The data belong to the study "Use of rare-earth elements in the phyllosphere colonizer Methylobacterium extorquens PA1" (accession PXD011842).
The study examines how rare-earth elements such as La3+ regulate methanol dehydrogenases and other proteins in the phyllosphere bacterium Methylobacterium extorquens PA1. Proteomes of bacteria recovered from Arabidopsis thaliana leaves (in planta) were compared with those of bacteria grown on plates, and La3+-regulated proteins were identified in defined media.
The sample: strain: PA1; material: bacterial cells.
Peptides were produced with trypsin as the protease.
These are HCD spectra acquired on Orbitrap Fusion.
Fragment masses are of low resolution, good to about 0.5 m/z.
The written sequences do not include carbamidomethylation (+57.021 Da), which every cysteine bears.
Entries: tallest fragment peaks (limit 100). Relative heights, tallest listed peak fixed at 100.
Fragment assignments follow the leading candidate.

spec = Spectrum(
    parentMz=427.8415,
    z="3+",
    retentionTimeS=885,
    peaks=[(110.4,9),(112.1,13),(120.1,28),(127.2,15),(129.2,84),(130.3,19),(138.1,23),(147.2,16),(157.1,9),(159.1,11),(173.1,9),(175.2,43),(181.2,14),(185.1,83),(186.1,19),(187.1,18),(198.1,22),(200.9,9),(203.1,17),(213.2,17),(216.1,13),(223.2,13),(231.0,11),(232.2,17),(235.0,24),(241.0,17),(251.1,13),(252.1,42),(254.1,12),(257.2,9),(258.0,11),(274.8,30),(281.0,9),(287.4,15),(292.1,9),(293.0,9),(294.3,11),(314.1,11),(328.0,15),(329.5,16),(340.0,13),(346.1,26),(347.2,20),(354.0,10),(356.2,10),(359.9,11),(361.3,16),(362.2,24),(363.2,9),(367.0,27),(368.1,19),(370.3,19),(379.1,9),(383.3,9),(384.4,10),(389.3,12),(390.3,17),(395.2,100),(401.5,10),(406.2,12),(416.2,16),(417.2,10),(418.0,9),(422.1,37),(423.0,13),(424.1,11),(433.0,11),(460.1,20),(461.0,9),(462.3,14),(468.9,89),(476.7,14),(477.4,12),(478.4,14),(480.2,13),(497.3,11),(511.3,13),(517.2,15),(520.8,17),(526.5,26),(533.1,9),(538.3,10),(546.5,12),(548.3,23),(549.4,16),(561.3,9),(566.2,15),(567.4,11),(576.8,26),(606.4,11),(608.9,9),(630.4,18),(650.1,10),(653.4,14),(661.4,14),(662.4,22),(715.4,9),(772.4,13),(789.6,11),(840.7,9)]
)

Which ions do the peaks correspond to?
175.2  y1
252.1  y4^2+
395.2  y8^2+
468.9  y9^2+
526.5  y10^2+
231.0  b2
346.1  b3
390.3  b8^2+
203.1  a2
422.1  parent-18^3+
120.1  immonium F

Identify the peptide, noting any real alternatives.
DDDFGGGDRGDR, firm, 99%